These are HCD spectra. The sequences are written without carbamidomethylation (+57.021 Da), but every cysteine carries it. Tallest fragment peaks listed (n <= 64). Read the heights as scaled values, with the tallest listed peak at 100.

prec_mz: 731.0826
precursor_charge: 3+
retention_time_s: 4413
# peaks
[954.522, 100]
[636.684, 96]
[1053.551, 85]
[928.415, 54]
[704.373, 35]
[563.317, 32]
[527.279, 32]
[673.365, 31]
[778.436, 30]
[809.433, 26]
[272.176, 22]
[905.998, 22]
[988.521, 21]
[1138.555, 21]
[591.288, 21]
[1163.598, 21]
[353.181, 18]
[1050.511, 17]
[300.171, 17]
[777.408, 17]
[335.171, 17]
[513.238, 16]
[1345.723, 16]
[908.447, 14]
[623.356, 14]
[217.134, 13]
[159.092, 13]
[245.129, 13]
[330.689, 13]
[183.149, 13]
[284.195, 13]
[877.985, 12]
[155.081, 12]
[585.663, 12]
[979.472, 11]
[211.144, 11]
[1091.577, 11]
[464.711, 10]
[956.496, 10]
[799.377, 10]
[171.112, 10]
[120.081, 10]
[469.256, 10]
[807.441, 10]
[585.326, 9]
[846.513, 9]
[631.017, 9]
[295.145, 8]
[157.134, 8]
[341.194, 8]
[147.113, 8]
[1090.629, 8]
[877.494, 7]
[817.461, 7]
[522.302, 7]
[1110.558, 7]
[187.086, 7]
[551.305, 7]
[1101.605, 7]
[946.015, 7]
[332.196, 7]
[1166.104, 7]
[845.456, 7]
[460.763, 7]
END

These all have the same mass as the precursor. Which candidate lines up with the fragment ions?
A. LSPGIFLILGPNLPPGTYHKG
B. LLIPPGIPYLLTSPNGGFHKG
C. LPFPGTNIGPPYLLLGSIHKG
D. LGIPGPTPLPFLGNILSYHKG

Candidate D: LGIPGPTPLPFLGNILSYHKG. How many b and y ions does each candidate match? 1 for A, 1 for B, 3 for C and 17 for D.

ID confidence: 99%
Fragment assignments:
mz,ion
120.081,immonium F
171.112,b2
284.195,b3
341.194,y3
353.181,internal PGPT
551.305,y10++
563.317,internal PGPTPL
591.288,y5
636.684,y18+++
673.365,y12++
704.373,y6
778.436,y14++
817.461,y7
846.513,b9
877.494,y16++
905.998,y17++
946.015,y18-NH3++
954.522,y18++
988.521,y9
1090.629,b11
1101.605,y10
1345.723,y12